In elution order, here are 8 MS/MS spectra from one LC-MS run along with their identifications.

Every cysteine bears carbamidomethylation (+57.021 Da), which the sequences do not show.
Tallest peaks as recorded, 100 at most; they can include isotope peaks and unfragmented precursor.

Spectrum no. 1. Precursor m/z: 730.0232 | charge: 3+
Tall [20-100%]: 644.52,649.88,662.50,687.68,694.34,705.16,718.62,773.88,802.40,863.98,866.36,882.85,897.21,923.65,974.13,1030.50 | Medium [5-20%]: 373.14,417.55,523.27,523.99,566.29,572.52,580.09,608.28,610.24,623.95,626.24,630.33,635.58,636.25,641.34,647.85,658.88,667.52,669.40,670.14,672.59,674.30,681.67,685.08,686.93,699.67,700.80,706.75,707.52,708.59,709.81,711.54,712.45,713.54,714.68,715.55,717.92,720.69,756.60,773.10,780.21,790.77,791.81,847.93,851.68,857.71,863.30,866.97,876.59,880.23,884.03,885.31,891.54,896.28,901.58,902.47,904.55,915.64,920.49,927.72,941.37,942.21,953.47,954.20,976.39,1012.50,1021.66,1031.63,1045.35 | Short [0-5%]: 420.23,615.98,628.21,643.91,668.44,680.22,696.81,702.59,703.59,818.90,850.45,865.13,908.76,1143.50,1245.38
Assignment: AGLTNWHAGHIEVGHGMICK
How sure: 0.99
Theoretical neutral mass: 2187.0466 Da
Share of listed intensity explained: 32%
Backbone bonds with an ion: 12 of 19
Neutral mass: 2187.048 Da
Identified fragments:
420.23 y3
523.27 b10++
572.52 y10++
580.09 b11++
608.28 y5
644.52 b12++
649.88 y17+++
669.40 y12++
687.68 y18+++
694.34 b13++
705.16 y13++
790.77 b15++
802.40 y7
866.36 y15++
885.31 b17++
901.58 y8
902.47 y8 isotope
923.65 y16++
974.13 y17++
1021.66 b19++ or y18-H2O++
1030.50 y9
1031.63 y9 isotope
1143.50 y10

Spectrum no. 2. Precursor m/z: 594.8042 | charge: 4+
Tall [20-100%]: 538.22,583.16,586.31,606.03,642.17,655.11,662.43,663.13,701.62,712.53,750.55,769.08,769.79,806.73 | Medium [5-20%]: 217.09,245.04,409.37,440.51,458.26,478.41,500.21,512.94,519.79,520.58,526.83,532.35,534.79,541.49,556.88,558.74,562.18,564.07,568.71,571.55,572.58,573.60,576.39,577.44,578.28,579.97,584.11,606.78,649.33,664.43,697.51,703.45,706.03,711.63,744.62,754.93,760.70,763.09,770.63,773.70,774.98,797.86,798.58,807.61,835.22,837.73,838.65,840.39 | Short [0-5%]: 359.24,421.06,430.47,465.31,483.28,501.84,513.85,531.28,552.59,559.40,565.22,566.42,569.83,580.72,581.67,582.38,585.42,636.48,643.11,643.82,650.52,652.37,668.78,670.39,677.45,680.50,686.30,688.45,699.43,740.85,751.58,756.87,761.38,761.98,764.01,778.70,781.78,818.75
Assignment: KFSQVLHDIGENEGGIDKFSR
How sure: 0.95
Theoretical neutral mass: 2375.1870 Da
Share of listed intensity explained: 22%
Backbone bonds with an ion: 7 of 20
Neutral mass: 2375.188 Da
Identified fragments:
440.51 y8++
538.22 b15+++
558.74 y15+++
652.37 y5
655.11 y12++
703.45 b6
711.63 y13++
769.08 y14++
806.73 b15++
837.73 y15++
840.39 b7

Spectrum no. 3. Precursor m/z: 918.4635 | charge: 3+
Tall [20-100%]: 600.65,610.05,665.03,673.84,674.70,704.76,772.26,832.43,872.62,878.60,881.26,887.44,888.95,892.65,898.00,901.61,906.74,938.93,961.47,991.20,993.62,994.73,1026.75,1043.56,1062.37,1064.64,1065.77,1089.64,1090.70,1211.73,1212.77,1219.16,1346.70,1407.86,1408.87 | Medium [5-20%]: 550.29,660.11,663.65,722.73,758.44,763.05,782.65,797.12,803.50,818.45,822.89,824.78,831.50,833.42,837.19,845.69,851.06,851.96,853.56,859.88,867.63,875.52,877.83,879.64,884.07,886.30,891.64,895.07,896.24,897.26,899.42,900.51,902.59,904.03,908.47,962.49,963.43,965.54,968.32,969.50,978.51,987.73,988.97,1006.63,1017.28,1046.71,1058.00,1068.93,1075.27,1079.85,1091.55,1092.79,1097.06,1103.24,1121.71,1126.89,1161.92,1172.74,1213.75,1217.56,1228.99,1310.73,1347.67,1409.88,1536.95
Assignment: LCRECLEKQEPVFADTNLYVLR
How sure: 0.99
Theoretical neutral mass: 2752.3677 Da
Share of listed intensity explained: 36%
Backbone bonds with an ion: 11 of 21
Neutral mass: 2752.369 Da
Identified fragments:
550.29 y4
673.84 b10++
704.76 y12++
772.26 b12++
832.43 b6
833.42 b6 isotope
845.69 b13++
878.60 y7
879.64 y7 isotope
897.26 y15++
961.47 b7
962.49 b7 isotope
993.62 y8
994.73 y8 isotope
1064.64 y9
1065.77 y9 isotope
1089.64 b8
1211.73 y10
1212.77 y10 isotope
1217.56 b9
1310.73 y11
1346.70 b10
1347.67 b10 isotope
1407.86 y12
1408.87 y12 isotope
1536.95 y13

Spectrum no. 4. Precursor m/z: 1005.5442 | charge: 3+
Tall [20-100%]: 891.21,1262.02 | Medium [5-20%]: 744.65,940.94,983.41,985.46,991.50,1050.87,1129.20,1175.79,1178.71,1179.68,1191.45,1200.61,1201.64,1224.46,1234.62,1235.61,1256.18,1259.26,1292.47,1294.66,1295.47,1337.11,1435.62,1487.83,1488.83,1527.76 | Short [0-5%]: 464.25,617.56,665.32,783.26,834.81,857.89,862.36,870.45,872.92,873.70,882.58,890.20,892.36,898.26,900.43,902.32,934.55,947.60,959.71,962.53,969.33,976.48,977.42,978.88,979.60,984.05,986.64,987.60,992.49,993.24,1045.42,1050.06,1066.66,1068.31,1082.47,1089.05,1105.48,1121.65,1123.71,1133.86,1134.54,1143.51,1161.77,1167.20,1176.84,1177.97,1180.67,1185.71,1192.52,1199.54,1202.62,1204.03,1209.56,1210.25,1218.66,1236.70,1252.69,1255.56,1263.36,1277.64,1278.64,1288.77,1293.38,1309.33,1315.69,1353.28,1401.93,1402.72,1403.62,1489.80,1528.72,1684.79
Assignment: LRSLFSSAENEPPVPLVGNWRPPQPVK
How sure: 0.90
Theoretical neutral mass: 3013.6138 Da
Share of listed intensity explained: 30%
Backbone bonds with an ion: 10 of 26
Neutral mass: 3013.611 Da
Identified fragments:
665.32 y6
744.65 y13++
891.21 y16++
991.50 b9
992.49 b9 isotope
1105.48 b10
1121.65 y9
1175.79 b21++
1178.71 y10
1179.68 y10 isotope
1224.46 b22++
1234.62 b11
1235.61 b11 isotope
1277.64 y11
1278.64 y11 isotope
1337.11 b24++
1487.83 y13
1488.83 y13 isotope
1527.76 b14
1528.72 b14 isotope

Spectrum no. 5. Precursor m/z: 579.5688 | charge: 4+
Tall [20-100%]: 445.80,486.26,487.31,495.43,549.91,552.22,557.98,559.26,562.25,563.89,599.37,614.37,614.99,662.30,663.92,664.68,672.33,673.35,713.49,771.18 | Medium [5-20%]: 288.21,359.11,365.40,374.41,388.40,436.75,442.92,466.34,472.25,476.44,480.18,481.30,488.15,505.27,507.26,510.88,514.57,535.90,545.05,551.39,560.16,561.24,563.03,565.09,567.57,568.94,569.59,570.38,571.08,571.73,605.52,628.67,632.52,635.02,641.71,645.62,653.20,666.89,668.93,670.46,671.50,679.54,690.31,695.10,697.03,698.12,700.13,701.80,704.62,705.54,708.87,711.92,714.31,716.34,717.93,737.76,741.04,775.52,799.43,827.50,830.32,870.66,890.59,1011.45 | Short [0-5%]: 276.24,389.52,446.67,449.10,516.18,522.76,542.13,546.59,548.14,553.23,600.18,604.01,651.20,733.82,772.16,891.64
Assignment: M[+15.9949]TKDGLLDVVEALQSPLVDKK
How sure: 0.90
Theoretical neutral mass: 2314.2454 Da
Share of listed intensity explained: 30%
Backbone bonds with an ion: 6 of 20
Neutral mass: 2314.246 Da
Identified fragments:
359.11 b3-H2O
445.80 b8++
495.43 b9++
514.57 y14+++ or y9++
535.90 b10-H2O++
545.05 b10++
549.91 y10++
552.22 y15+++
614.37 y11++
662.30 b6
663.92 y12++
713.49 y13++
771.18 y14++
775.52 b7
827.50 y15++

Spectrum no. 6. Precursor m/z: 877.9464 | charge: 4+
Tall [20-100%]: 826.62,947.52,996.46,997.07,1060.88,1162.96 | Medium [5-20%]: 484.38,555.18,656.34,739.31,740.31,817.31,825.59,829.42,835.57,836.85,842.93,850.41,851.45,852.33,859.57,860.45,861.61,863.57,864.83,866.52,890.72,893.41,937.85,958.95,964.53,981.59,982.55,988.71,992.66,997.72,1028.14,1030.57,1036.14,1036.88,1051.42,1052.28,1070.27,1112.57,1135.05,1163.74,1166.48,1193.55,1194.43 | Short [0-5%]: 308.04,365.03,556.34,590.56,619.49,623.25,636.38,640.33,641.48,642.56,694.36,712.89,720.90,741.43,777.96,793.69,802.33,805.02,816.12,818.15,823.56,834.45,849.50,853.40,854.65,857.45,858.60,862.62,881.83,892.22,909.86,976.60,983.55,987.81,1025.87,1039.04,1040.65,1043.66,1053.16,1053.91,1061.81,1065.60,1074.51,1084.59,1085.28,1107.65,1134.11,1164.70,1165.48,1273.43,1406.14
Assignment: EVKQGEEFEQKIGQPTLLLYVDAGAETMTQR
How sure: 0.90
Theoretical neutral mass: 3507.7555 Da
Share of listed intensity explained: 15%
Backbone bonds with an ion: 5 of 30
Neutral mass: 3507.756 Da
Identified fragments:
636.38 y5
893.41 y8
947.52 b8
964.53 y9
1166.48 b20++

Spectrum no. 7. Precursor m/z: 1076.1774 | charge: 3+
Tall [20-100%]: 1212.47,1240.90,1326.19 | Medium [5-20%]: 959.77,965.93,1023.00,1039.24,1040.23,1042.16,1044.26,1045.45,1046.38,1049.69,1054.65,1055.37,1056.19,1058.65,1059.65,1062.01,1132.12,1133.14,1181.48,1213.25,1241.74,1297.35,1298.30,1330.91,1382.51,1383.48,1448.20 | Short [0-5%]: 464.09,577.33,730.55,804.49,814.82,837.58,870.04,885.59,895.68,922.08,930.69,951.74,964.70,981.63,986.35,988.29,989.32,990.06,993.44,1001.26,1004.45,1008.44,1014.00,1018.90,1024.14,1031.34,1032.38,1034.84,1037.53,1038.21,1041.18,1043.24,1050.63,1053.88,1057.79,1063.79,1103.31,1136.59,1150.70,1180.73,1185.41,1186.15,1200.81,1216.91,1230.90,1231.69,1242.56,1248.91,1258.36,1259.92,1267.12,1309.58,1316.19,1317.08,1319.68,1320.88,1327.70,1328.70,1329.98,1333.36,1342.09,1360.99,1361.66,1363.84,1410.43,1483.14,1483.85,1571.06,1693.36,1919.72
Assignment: NFAMIGLGCGEGGEVVVTDMDTIEKSNLNR
How sure: 0.90
Theoretical neutral mass: 3225.5104 Da
Share of listed intensity explained: 24%
Backbone bonds with an ion: 7 of 29
Neutral mass: 3225.510 Da
Identified fragments:
464.09 b4
577.33 b5
804.49 b8
1004.45 b10-NH3
1039.24 y19++
1132.12 y21++
1212.47 y22++
1240.90 y23++
1297.35 y24++
1382.51 y26++

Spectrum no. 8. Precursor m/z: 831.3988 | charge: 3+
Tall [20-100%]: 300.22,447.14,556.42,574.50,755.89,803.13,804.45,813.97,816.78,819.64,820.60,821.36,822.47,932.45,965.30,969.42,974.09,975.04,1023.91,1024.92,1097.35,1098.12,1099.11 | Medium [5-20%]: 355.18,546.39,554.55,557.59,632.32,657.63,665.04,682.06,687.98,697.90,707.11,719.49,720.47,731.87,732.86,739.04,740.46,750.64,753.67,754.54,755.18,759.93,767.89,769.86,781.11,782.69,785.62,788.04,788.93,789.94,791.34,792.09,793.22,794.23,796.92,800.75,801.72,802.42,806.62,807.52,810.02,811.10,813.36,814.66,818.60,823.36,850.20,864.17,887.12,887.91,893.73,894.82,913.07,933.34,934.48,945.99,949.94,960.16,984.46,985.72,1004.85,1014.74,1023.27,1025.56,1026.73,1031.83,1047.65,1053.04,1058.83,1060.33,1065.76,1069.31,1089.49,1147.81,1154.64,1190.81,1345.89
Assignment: [+42.0106]-ADAFVGTWKLVDSKNFDDYMK
How sure: 0.99
Theoretical neutral mass: 2491.1730 Da
Share of listed intensity explained: 25%
Backbone bonds with an ion: 7 of 20
Neutral mass: 2491.175 Da
Identified fragments:
300.22 b3
447.14 b4
546.39 b5
556.42 y4
557.59 y4 isotope
574.50 y9++
781.11 b14++
818.60 y6
932.45 y7
933.34 y7 isotope
974.09 y16++
1023.91 y17++
1097.35 y18++
1345.89 b12

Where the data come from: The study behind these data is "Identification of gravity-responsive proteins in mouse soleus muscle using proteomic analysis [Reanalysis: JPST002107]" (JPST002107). The sample originates from Mus musculus. Sample details: strain: C57BL/6J; material: soleus muscle; treatment: hypergravity. Protease used: trypsin. Note that the instrument was LTQ Orbitrap Elite. Fragment masses are of low resolution, good to about 0.5 m/z.